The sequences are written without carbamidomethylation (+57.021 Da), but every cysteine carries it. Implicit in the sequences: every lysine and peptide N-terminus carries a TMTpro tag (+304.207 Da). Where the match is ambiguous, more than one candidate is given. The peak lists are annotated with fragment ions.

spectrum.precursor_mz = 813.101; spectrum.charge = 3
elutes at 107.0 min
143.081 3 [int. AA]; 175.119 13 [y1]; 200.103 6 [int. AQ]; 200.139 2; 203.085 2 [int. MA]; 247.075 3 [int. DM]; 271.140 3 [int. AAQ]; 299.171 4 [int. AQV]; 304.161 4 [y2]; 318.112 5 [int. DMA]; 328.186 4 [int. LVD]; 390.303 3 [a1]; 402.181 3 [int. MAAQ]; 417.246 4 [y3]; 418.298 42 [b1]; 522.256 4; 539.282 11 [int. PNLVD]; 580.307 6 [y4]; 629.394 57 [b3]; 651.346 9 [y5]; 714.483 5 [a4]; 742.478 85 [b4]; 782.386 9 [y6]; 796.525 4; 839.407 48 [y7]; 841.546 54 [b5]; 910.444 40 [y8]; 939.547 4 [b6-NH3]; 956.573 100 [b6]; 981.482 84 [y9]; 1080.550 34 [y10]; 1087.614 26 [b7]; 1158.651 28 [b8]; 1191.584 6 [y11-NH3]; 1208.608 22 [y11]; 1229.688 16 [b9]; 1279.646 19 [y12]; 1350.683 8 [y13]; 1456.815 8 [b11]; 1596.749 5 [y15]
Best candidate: LPNLVDMAAQVAAGMAYIER
Est. probability: 0.99
Lower-ranked matches: none
Modified residues: only the fixed ones | Monoisotopic mass: 2436.2830 Da | Intensity explained: 99% | Backbone bonds with an ion: 18 of 19 | Protein: Tyrosine-protein kinase Fyn (Fyn, Q62844) | Residues: 364-383 | Precursor neutral mass: 2436.281 Da | Order taken from the database: P2-N3

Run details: Biological source: Rattus norvegicus. Sample details: material: hippocampus; time: aged (70 weeks old at start); tmt mix: ethanol gavage and water gavage rats; fraction: 1. Proteins were digested with trypsin. Instrument = Q Exactive HF.